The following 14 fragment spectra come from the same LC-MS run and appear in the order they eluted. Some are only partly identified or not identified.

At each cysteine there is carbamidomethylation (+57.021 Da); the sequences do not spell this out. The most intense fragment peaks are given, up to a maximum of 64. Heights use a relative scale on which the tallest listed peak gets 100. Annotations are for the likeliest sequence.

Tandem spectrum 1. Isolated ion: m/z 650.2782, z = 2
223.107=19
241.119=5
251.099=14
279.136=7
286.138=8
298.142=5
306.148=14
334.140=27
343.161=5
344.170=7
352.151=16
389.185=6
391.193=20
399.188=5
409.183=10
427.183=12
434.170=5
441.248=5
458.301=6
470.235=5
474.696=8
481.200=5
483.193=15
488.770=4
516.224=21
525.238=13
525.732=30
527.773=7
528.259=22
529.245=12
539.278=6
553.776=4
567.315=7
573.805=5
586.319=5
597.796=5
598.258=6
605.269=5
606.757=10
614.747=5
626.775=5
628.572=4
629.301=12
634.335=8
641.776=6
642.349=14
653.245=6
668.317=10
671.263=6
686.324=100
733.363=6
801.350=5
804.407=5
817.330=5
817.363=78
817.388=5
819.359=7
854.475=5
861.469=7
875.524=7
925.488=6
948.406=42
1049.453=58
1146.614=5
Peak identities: no ion series assigned
Peptide candidates: unassigned

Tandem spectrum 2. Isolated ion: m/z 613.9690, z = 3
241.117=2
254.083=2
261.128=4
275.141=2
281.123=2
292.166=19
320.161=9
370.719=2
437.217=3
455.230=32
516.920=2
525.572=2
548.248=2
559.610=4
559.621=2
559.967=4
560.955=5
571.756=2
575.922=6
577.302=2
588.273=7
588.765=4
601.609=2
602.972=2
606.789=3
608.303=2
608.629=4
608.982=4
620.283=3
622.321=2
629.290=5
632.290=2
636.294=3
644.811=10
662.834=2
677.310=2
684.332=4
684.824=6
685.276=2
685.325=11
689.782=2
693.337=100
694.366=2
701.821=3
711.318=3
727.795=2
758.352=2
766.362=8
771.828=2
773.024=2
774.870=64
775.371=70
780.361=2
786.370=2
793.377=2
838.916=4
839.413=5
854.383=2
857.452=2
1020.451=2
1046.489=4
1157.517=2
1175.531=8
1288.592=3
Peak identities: y(8) = 1046.49, y(9) = 1175.53, y(9)++ = 588.27, y(10)++ = 644.81, y(11)++ = 693.34, y(12)++ = 774.87, y(13)++ = 838.92, y(13)+++ = 559.61, b(2) = 292.17, b(3) = 455.23, y(6)-NH3 = 786.37, y(9)-H2O = 1157.52, y(10)-NH3++ = 636.29, y(11)-H2O++ = 684.33, y(11)-NH3++ = 684.82, y(12)-NH3++ = 766.36, b(2)-NH3 = 275.14, b(3)-H2O = 437.22, y(11)-NH3++ isotope = 685.33, y(12)++ isotope = 775.37, y(13)++ isotope = 839.41
Peptide candidates:
* YKYPLEENQRENQ(+0.98)K	unlikely, 35%
* YKYPLEENQ(+0.98)RENQK	unlikely, 20%
* YKYPLEENQREN(+0.98)QK	unlikely, 20%
* YKYPLEEN(+0.98)QRENQK	unlikely, 10%

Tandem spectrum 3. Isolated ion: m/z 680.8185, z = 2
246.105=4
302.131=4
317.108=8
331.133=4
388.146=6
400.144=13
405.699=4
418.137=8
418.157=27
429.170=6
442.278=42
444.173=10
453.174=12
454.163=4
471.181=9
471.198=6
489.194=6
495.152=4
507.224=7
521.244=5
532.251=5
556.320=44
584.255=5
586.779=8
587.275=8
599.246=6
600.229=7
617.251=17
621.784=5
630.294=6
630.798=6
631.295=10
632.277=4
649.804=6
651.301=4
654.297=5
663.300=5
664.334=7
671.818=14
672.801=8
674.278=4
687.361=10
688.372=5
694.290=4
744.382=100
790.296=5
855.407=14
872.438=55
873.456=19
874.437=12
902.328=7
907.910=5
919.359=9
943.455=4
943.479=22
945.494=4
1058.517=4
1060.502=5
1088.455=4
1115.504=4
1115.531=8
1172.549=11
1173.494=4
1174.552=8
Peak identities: y(4) = 442.28, y(5) = 556.32, y(6) = 687.36, y(7) = 744.38, y(8) = 872.44, y(9) = 943.48, y(11) = 1115.53, y(12) = 1172.55, y(12)++ = 586.78, y(13)++ = 630.29, b(3) = 246.11, b(5) = 418.16, b(6) = 489.19, b(7) = 617.25, b(8) = 674.28, b(10) = 919.36, y(8)-NH3 = 855.41, y(10)-NH3++ = 521.24, y(13)-NH3++ = 621.78, b(5)-H2O = 400.14, b(6)-H2O = 471.18, b(7)-H2O = 599.25, b(7)-NH3 = 600.23, b(10)-NH3 = 902.33, parent-H2O++ = 671.82, int SGGD = 317.11, y(13)++ isotope = 630.80
Peptide candidates:
* TSGGDAQGMNPAVR	confident, 99%

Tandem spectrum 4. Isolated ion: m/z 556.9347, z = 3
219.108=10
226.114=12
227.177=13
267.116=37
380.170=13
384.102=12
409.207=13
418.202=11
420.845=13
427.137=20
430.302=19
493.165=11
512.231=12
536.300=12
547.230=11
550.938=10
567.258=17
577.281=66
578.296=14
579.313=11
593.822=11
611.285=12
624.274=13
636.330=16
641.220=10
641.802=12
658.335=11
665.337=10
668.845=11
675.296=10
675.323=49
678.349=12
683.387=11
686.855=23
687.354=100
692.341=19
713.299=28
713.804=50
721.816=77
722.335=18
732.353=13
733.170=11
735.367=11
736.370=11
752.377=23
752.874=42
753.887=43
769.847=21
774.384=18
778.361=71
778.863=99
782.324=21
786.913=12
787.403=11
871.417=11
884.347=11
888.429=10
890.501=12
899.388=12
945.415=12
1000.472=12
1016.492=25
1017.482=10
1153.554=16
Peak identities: y(5) = 675.32, y(6) = 774.38, y(7) = 888.43, y(9) = 1016.49, y(10) = 1153.55, y(10)++ = 577.28, y(11)++ = 641.80, y(12)++ = 721.82, y(13)++ = 778.36, b(2) = 227.18, y(7)-NH3 = 871.42, y(12)-NH3++ = 713.30, y(13)-NH3++ = 769.85, parent-H2O+++ = 550.94, int HGAN = 380.17, y(13)++ isotope = 778.86
Peptide candidates:
* ILCEHGANVD(-18.01)QQFR	probable, 90%

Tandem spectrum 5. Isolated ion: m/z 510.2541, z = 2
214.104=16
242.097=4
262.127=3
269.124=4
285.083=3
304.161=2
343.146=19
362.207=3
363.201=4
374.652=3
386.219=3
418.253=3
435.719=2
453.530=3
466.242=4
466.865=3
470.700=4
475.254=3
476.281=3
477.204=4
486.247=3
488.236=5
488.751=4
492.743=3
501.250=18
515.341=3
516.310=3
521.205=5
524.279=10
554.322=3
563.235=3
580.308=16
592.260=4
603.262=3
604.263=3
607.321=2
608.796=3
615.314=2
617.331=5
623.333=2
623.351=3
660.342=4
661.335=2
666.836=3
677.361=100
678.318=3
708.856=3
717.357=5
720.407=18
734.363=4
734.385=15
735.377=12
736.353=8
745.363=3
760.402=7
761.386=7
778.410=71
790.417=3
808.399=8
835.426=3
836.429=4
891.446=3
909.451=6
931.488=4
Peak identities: no ion series assigned
Peptide candidates: unidentified

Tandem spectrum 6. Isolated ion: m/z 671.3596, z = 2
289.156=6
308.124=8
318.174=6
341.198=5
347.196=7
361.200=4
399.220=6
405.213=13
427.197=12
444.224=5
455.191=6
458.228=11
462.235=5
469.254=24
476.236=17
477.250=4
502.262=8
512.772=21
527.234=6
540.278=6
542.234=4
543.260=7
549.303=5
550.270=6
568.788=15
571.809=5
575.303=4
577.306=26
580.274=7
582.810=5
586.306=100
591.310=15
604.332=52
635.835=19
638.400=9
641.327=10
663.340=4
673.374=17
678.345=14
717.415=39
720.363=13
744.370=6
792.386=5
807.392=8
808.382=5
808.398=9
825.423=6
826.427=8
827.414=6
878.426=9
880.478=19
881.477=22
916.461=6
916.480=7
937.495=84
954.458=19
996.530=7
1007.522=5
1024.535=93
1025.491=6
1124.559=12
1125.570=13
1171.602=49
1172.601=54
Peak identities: no ion series assigned
Peptide candidates: no reliable match

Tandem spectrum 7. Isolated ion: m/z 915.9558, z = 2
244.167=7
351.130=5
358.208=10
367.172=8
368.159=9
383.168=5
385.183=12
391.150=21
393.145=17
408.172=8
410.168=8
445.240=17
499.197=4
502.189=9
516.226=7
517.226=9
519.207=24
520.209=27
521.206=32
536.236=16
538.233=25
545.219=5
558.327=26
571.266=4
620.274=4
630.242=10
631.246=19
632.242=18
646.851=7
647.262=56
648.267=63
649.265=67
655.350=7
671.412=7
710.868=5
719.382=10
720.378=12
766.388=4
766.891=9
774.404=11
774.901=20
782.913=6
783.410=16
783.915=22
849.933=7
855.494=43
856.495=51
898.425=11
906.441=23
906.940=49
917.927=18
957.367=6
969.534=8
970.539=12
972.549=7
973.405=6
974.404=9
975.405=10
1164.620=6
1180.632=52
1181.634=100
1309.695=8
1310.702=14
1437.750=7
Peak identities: y(2) = 244.17, y(3) = 358.21, y(4) = 445.24, y(5) = 558.33, y(6) = 671.41, y(12) = 1309.70, y(12)++ = 655.35, y(13) = 1437.75, y(13)++ = 719.38, y(14)++ = 783.41, b(3) = 391.15, b(4) = 519.21, y(13)-NH3++ = 710.87, y(14)-H2O++ = 774.40, y(14)-NH3++ = 774.90, b(4) isotope = 520.21, y(14)++ isotope = 783.92, y(12) isotope = 1310.70
Peptide candidates:
* MMQQNPNNAQLLSNPK isolated at M+3	confident, 99%

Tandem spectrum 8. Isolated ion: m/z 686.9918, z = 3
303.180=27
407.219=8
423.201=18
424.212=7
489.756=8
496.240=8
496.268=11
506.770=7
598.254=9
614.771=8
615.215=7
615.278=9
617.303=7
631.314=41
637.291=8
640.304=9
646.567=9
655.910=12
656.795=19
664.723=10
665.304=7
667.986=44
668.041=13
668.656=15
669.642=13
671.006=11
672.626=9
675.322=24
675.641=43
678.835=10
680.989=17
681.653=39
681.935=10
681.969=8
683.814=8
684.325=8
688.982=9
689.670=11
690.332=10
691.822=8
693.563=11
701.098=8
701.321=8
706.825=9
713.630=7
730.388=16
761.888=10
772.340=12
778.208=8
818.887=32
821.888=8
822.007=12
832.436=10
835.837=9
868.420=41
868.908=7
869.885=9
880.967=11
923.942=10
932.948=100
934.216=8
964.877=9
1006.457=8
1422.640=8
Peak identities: y(3) = 303.18, y(6) = 631.31, y(7) = 730.39, y(9)++ = 489.76, y(12)++ = 683.81, y(14)++ = 818.89, y(15)++ = 868.42, y(16)++ = 932.95, y(17)+++ = 667.99, b(4) = 423.20, b(10)++ = 614.77, b(11)++ = 665.30, y(8)-H2O++ = 407.22, y(16)-H2O++ = 923.94, b(6)-H2O = 675.32, b(11)-NH3++ = 656.80, b(15)-H2O++ = 869.89, parent-H2O+++ = 680.99
Peptide candidates:
* GHEVNRPCMFTVNVN(+0.98)GAR	likely, 80%
* GHEVNRPCMFTVN(+0.98)VNGAR	unlikely, 15%

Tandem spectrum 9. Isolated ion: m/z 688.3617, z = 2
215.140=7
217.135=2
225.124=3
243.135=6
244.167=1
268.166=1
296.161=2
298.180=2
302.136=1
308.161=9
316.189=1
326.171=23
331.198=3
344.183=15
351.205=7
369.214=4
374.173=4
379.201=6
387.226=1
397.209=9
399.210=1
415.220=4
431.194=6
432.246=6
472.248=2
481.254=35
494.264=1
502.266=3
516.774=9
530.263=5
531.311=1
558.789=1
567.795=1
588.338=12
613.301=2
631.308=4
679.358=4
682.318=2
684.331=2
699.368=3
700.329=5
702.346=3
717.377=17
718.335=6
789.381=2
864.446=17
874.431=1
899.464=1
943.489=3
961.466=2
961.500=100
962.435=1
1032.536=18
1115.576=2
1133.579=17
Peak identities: no ion series assigned
Peptide candidates: unidentified

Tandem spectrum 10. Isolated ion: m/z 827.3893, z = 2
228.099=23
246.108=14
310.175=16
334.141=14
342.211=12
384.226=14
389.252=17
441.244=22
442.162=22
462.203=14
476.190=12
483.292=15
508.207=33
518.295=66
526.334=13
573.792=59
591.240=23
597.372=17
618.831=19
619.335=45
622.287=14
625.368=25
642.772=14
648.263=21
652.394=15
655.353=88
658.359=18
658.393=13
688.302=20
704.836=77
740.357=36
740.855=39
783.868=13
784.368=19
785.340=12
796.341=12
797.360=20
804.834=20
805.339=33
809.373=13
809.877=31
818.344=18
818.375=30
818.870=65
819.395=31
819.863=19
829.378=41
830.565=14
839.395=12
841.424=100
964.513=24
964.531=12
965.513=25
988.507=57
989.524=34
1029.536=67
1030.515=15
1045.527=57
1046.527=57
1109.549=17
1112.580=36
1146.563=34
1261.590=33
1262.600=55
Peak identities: y(3) = 389.25, y(4) = 518.30, y(5) = 655.35, y(6) = 841.42, y(7) = 988.51, y(8) = 1045.53, y(9) = 1146.56, y(9)++ = 573.79, y(10) = 1261.59, y(11)++ = 704.84, y(12)++ = 740.36, y(13)++ = 783.87, b(3) = 246.11, b(5) = 508.21, y(10)-H2O++ = 622.29, b(3)-H2O = 228.10, b(6)-H2O = 591.24, b(7)-H2O = 648.26, parent-H2O++ = 818.38, parent-NH3++ = 818.87, int AFD = 334.14, y(12)++ isotope = 740.86, y(13)++ isotope = 784.37, y(8) isotope = 1046.53
Peptide candidates:
* SSAFDTGFWHELTR	confident, 99%

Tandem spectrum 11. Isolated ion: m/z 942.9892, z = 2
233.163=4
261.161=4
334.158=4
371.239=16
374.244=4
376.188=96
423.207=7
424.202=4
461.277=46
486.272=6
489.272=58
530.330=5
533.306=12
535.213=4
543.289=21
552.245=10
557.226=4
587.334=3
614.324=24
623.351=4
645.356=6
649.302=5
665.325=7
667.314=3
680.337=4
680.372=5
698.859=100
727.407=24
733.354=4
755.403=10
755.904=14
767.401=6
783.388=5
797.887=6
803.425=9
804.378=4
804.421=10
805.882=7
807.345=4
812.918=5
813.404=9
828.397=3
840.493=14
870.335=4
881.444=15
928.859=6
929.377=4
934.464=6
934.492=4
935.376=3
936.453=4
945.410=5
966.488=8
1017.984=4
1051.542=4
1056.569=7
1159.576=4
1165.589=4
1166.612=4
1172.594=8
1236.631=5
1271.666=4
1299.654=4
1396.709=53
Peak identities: no ion series assigned
Peptide candidates: unknown

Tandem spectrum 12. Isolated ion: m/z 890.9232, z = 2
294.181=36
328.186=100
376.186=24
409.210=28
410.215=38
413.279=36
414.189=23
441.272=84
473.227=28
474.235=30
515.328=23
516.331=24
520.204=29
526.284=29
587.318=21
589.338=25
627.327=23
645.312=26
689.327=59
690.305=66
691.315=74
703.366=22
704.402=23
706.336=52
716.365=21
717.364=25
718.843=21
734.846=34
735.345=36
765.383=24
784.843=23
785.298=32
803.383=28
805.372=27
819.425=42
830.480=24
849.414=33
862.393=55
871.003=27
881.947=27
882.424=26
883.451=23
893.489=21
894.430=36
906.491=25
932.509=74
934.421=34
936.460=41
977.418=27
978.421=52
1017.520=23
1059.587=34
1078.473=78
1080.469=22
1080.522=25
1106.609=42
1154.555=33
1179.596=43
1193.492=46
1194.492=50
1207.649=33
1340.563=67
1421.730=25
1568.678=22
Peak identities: y(2) = 294.18, y(3) = 409.21, y(7) = 805.37, y(8) = 862.39, y(9) = 977.42, y(10) = 1078.47, y(11) = 1193.49, y(12) = 1340.56, y(14) = 1568.68, y(14)++ = 784.84, b(3) = 328.19, b(4) = 441.27, b(6) = 703.37, a(4) = 413.28, int DIF = 376.19, y(11) isotope = 1194.49
Peptide candidates:
* VIDIFDTDGN(-17.03)GEIDFK	likely, 70%

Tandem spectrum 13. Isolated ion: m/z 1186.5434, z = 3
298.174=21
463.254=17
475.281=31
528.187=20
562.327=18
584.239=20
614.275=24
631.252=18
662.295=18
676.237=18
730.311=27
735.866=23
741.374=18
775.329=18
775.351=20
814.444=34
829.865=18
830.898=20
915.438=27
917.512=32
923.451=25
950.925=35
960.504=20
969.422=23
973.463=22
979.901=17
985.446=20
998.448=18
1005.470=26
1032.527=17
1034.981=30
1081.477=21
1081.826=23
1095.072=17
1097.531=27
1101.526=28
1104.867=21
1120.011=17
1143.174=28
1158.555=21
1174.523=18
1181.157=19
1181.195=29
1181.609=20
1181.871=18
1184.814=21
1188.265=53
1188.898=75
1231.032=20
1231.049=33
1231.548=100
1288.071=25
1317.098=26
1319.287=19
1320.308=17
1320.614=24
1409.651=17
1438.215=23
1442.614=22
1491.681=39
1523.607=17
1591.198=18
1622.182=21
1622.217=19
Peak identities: y(5) = 562.33, y(9) = 917.51, y(10) = 1032.53, y(13) = 1320.61, y(15)++ = 775.35, y(18)++ = 985.45, y(22)++ = 1231.05, y(28)+++ = 1081.48, b(4) = 463.25, b(9) = 1097.53, b(15)++ = 923.45, b(3)-H2O = 298.17, b(20)-H2O++ = 1174.52
Peptide candidates:
* TTIFDYWGIPEHQAWYNN(+0.98)GACDGGQLTVSQK	possible, 60%
* TTIFDYWGIPEHQAWYN(+0.98)NGACDGGQLTVSQK	unlikely, 10%
* TTIFDYWGIPEHQ(+0.98)AWYNNGACDGGQLTVSQK	unlikely, 10%

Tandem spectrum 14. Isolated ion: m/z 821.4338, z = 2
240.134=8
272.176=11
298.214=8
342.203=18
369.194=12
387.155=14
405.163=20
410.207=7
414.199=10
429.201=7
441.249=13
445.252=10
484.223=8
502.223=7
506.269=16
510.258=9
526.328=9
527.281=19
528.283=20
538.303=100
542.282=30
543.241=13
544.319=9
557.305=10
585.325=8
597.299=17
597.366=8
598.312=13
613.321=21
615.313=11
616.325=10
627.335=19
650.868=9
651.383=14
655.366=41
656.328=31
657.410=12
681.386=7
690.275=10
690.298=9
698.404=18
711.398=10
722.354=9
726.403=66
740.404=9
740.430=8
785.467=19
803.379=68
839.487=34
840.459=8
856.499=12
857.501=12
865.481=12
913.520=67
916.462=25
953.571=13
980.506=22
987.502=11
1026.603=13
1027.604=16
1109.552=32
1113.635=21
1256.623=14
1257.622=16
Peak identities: no ion series assigned
Peptide candidates: unidentified

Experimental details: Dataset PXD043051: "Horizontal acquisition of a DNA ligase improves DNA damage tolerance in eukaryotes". Species: Adineta vaga. Recorded for this sample: material: whole animal soluble protein extract. Enzymatic digestion was performed using trypsin. The measurements were made on timsTOF Pro.